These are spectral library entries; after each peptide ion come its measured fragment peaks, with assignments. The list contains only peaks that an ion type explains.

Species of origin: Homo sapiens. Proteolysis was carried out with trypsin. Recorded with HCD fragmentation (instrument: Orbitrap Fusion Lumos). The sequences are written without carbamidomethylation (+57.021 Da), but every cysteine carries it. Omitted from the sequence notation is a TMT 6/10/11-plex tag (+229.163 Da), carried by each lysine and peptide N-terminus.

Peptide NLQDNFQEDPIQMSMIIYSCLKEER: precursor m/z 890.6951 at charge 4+
814.425 | 100 b5
120.080 | 68 imm F
1114.078 | 65 y16(2+)
700.382 | 64 b4
585.356 | 62 b3
1009.005 | 62 y14(2+)
879.458 | 51 y12(2+)
944.978 | 48 y13(2+)
457.298 | 40 b2
230.169 | 39 intact tag
339.203 | 38 internal PIQ
961.493 | 38 b6
1313.666 | 36 y8
1000.499 | 33 y14-NH3(2+)
136.075 | 31 imm Y
344.213 | 29 b1
1333.617 | 28 b9
1426.752 | 23 y9
1150.608 | 22 y7
933.492 | 19 a6
Confidence: confident, 99%

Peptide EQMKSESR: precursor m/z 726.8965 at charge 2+
718.384 | 100 prec-NH3(2+)
262.151 | 66 y2
717.891 | 47 prec-H2O(2+)
230.170 | 42 intact tag
1191.646 | 29 b6
175.118 | 26 y1
1094.584 | 18 y7
547.794 | 18 y7(2+)
359.216 | 15 b1
331.218 | 13 a1
487.270 | 13 b2
975.576 | 8 b4
639.834 | 8 b7(2+)
596.320 | 8 b6(2+)
1062.609 | 8 b5
Confidence: confident, 99%